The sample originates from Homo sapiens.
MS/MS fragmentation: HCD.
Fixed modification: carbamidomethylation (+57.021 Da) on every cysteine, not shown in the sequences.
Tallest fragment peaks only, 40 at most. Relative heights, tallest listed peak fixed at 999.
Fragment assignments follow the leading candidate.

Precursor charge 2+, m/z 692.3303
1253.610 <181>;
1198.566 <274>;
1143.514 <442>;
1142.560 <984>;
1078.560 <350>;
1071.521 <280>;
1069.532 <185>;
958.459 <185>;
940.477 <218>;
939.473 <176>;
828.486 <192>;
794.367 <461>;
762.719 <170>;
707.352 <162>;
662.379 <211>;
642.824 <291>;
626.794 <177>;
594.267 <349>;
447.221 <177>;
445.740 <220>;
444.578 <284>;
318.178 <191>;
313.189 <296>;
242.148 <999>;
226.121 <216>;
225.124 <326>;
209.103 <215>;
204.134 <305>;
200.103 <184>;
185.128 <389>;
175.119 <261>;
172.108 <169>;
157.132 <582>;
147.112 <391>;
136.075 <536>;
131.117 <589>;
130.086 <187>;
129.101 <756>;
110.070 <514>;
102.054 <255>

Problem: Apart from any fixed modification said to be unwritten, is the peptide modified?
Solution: Yes. To report: oxidation on M8.

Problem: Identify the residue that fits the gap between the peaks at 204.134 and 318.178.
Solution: Here the gap is 114.044, a match for asparagine (N) with its residue mass of 114.043.

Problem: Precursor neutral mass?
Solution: Neutral mass = 2 × (m/z − 1.00728) = 1382.646 Da.

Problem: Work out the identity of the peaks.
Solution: 147.112 y1+, 204.134 y2+, 318.178 y3+, 447.221 y4+, 707.352 y6+, 794.367 y7+, 242.148 b2+, 313.189 b3+, 129.101 y1-H2O+, 130.086 y1-NH3+, 626.794 y11-H2O++, 225.124 b2-NH3+, 102.054 imm(E), 136.075 imm(Y)

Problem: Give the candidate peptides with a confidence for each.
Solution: IQANYSLM(+15.99)ENGK
Conf.: 99%
Other candidates: -